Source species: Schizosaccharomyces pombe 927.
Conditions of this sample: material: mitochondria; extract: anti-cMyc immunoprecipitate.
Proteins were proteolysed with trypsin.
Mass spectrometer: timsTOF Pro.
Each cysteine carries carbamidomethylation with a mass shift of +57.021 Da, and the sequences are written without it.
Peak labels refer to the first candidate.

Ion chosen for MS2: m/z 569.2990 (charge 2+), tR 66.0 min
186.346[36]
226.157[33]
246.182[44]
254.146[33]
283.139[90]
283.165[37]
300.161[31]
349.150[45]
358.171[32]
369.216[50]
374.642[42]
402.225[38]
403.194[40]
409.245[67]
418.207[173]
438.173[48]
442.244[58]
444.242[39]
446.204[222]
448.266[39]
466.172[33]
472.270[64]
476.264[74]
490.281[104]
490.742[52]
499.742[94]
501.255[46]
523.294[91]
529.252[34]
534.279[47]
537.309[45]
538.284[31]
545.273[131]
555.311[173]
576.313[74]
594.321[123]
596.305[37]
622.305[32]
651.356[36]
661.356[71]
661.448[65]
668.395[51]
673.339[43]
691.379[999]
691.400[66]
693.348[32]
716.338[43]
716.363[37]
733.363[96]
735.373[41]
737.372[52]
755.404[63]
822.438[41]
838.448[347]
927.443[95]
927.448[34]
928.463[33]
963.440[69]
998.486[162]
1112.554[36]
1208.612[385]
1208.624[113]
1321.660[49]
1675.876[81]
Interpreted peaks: 246.182 = y2, 409.245 = y3, 523.294 = y4, 594.321 = y5, 691.379 = y6, 838.448 = y7, 476.264 = y8++, 300.161 = b3, 283.139 = internal-PAN, 349.150 = internal-ANY, 446.204 = internal-PANY, 545.273 = internal-PANYV
Sequences that fit: {"EGIFPANYVK": "99%"}
Explained intensity: 40%
Cleavages seen: 7 of 9
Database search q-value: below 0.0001
Measured neutral mass: 1136.583 Da
Residues whose order the peaks leave open: E1-G2, V9-K10